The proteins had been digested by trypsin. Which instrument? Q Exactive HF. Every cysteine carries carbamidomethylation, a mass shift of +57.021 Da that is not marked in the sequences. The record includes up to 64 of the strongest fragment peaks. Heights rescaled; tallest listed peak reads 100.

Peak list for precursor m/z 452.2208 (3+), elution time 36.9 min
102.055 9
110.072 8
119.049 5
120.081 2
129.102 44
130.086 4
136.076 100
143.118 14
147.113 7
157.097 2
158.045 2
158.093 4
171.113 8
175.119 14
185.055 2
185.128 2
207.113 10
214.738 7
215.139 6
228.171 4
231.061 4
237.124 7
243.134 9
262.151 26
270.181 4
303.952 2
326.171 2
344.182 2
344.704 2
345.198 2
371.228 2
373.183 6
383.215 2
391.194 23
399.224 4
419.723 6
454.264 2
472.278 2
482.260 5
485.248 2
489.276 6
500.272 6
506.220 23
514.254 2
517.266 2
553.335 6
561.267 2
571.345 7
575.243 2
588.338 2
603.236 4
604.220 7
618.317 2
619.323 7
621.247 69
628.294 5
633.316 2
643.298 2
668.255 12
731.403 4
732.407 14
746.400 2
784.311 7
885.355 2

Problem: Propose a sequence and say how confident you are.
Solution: VKLETYN(deam)DESR
Probability: 99%

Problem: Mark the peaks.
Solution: 102.06 [Imm-E] | 136.08 [Imm-Y] | 158.09 [y_1-NH3] | 175.12 [y_1] | 215.14 [int(LE-CO)] | 228.17 [b_2] | 231.06 [int(N(deam)D)] | 243.13 [int(LE)] | 262.15 [y_2] | 326.17 [int(LET-H2O)] | 344.18 [int(LET)] | 371.23 [int(KLE)] | 373.18 [y_3-H2O] | 391.19 [y_3] | 472.28 [int(KLET)] | 506.22 [y_4] | 553.34 [b_5-H2O] | 571.35 [b_5] | 603.24 [y_5-H2O] | 604.22 [y_5-NH3] | 621.25 [y_5] | 628.29 [y_10++] | 784.31 [y_6] | 885.36 [y_7]

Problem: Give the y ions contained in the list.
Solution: y1, y2, y3, y4, y5, y6, y7 and y10.

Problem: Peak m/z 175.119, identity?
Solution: Identity of m/z 175.119: y_1 - the last residue (R), charge 1+.

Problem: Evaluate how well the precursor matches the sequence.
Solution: Taking 452.2210 as the calculated m/z, the error equals -0.5 ppm.